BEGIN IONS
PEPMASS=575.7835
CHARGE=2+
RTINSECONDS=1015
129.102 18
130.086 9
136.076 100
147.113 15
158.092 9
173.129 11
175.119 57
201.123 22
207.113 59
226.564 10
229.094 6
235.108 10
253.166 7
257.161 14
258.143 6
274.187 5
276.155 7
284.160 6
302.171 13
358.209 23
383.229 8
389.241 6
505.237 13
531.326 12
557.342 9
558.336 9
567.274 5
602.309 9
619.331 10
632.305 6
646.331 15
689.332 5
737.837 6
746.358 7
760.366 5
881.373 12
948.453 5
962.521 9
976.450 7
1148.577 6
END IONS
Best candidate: LRNFDNSER (secure, 99%)
Mods: none
Backbone bonds with an ion: 3 of 8
Precursor neutral mass: 1149.552 Da
Order not shown by the fragments: L1-R2, N3-D5, N6-E8
Peak assignments:
- 175.119: y1
- 646.331: b5
- 505.237: y4
- 881.373: y7
- 158.092: y1-NH3
- 976.450: b8
- 253.166: b2-NH3
- 948.453: a8
- 567.274: p-NH3^2

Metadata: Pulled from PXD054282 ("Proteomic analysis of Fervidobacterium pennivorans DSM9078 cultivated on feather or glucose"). Sample origin: Fervidobacterium pennivorans DSM 9078. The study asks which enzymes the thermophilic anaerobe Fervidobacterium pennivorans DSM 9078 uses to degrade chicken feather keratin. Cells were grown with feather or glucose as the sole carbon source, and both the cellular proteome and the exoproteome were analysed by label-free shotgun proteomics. The sample was digested using trypsin. Note that the instrument was Orbitrap Exploris 480.